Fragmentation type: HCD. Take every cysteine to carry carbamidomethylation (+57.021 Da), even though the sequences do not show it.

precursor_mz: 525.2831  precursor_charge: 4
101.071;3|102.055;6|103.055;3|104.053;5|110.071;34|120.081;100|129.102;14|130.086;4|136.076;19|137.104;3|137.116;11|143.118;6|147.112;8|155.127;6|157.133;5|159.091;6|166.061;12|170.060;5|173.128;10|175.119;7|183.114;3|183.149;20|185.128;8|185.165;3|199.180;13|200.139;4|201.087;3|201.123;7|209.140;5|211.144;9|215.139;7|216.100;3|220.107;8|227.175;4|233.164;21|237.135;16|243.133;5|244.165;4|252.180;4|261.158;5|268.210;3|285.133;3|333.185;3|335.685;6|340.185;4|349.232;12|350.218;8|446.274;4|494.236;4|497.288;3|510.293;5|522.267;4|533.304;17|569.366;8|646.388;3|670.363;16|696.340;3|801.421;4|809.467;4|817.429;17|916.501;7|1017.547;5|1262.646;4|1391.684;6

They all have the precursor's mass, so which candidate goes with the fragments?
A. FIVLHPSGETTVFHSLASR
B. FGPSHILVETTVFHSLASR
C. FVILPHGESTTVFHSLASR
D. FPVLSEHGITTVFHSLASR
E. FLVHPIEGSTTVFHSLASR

Final answer: E, FLVHPIEGSTTVFHSLASR.

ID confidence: 99%
Peak labels:
175.119 → y1
333.185 → y3
446.274 → y4
533.304 → y5
670.363 → y6
335.685 → y6 2+
817.429 → y7
916.501 → y8
1017.547 → y9
1262.646 → y12
1391.684 → y13
696.340 → y13 2+
801.421 → y15 2+
261.158 → b2
497.288 → b4
233.164 → a2
157.133 → internal-LA-CO
173.128 → internal-TV-CO
183.114 → internal-TV-H2O
183.149 → internal-PI-CO
185.128 → internal-LA
201.123 → internal-TV
209.140 → internal-VH-CO
211.144 → internal-PI
215.139 → internal-IE-CO
237.135 → internal-VH
243.133 → internal-IE
285.133 → internal-FH
340.185 → internal-PIE
350.218 → internal-LVH
102.055 → imm. E
110.071 → imm. H
120.081 → imm. F